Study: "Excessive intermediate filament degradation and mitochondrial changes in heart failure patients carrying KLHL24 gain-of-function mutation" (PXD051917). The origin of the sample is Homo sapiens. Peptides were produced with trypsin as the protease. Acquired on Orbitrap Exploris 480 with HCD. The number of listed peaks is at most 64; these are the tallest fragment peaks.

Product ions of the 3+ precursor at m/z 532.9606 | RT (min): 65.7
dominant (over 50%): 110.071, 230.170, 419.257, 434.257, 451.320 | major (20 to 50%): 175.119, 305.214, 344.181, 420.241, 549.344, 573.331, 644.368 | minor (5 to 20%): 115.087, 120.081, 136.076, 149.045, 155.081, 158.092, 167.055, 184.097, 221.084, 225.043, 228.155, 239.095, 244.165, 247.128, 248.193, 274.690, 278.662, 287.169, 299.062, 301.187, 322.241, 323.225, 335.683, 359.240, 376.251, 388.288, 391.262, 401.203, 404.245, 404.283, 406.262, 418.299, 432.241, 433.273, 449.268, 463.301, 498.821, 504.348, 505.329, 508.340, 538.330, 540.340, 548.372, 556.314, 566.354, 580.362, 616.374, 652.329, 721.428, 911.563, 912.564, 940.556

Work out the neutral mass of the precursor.
The value is 1595.860 Da, the product of (m/z − 1.00728) and 3.

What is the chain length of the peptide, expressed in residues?
The peptide is 9 residues long.

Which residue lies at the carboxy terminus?
K = lysine.

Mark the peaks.
451.320 y1 +K[TMTpro]
419.257 b1 +[TMTpro]-N
573.331 b3 +PG
644.368 b4 +A
391.262 a1
616.374 a4
305.214 whole tag

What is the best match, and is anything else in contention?
[TMTpro]-NPGALNC[Carbamidomethyl]DK[TMTpro] - 0.99

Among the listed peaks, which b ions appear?
b1, b3 and b4.

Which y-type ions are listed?
y1.

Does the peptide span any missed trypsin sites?
No site was missed.

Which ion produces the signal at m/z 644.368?
m/z 644.368 is b4: the first 4 residues (NPGA), charge 1+.